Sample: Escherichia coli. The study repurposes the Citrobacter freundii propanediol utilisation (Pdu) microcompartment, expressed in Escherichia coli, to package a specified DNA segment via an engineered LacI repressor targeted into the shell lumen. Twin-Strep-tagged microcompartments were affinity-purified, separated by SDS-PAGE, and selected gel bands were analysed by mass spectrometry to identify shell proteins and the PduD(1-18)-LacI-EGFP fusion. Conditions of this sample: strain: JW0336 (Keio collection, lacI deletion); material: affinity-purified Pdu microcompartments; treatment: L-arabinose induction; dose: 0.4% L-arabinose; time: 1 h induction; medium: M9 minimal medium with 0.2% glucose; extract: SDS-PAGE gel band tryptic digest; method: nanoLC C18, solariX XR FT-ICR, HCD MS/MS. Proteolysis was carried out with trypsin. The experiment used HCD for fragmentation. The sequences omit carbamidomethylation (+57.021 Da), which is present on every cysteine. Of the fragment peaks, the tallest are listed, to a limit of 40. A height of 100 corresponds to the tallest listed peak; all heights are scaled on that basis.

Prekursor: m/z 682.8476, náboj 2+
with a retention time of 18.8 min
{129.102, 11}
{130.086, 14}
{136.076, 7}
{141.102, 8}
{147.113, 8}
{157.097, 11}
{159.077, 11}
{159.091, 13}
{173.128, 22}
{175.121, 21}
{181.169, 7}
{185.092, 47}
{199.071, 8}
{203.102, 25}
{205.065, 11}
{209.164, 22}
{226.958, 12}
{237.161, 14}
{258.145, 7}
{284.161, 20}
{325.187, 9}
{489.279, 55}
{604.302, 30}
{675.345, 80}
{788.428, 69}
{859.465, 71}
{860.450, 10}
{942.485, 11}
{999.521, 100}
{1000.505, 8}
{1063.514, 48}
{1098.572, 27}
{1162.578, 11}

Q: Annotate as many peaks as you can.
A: 175.121 -> y1, 489.279 -> y4, 604.302 -> y5, 675.345 -> y6, 788.428 -> y7, 859.465 -> y8, 1063.514 -> y10, 1162.578 -> y11, 203.102 -> b2, 999.521 -> y10-CH4SO, 185.092 -> b2-H2O, 284.161 -> b3-H2O, 129.102 -> internal-VG-CO, 157.097 -> internal-VG, 205.065 -> internal-GM[Oxidation], 258.145 -> internal-TVG

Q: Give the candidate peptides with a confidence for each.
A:
  TTVGM[Oxidation]ALADSLNR: confident

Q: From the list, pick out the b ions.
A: b2.

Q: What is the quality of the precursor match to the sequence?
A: By calculation the m/z is 682.8456, which means an error of +3.0 ppm.

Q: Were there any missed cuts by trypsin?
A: No.

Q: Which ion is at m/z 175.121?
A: For m/z 175.121, the assignment is y1: the last residue (R), charge 1+.